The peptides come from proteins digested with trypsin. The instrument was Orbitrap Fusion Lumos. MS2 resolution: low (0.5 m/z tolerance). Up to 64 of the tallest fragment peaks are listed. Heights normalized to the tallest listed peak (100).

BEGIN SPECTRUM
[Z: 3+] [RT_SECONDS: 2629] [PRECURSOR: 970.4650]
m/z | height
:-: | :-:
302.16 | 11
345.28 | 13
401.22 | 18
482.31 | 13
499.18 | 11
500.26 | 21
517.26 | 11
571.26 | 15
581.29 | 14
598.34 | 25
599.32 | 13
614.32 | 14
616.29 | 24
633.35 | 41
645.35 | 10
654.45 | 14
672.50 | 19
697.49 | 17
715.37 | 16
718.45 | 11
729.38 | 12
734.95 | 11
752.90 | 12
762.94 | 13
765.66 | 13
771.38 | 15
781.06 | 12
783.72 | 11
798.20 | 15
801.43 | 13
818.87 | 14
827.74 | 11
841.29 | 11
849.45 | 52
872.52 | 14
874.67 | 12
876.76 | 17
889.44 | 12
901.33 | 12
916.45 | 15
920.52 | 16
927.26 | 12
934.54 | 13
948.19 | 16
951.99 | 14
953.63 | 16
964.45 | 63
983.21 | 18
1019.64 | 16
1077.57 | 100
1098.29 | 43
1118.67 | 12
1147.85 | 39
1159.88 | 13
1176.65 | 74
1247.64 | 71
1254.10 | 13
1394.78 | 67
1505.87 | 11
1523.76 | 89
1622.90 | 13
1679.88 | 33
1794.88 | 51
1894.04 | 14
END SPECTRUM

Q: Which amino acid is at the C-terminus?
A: Arginine, written R.

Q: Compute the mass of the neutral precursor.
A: That works out to 2908.373 Da: (m/z − 1.00728) × 3.

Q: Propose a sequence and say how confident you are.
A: TATENVVTEAVDGVEFAVLDTDGYTHR (prob. 99%)

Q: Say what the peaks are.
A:
mz,ion
499.18,b(5)-H2O
500.26,b(5)-NH3
517.26,b(5)
598.34,b(6)-H2O
616.29,b(6)
633.35,y(5)
697.49,b(7)-H2O
715.37,b(7)
765.66,y(21)+++
849.45,y(7)
964.45,y(8)
983.21,y(18)++
1077.57,y(9)
1098.29,y(20)++
1147.85,y(21)++
1176.65,y(10)
1247.64,y(11)
1254.10,y(23)++
1394.78,y(12)
1523.76,y(13)
1622.90,y(14)
1679.88,y(15)
1794.88,y(16)
1894.04,y(17)

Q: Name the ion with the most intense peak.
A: m/z 1077.57 is y(9): the last 9 residues (LDTDGYTHR), charge 1+.

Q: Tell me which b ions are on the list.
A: b5, b6 and b7.

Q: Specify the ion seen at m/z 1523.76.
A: The signal at m/z 1523.76 corresponds to y(13), namely the last 13 residues (EFAVLDTDGYTHR), charge 1+.

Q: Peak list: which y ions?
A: y5, y7, y8, y9, y10, y11, y12, y13, y14, y15, y16, y17, y18, y20, y21 and y23.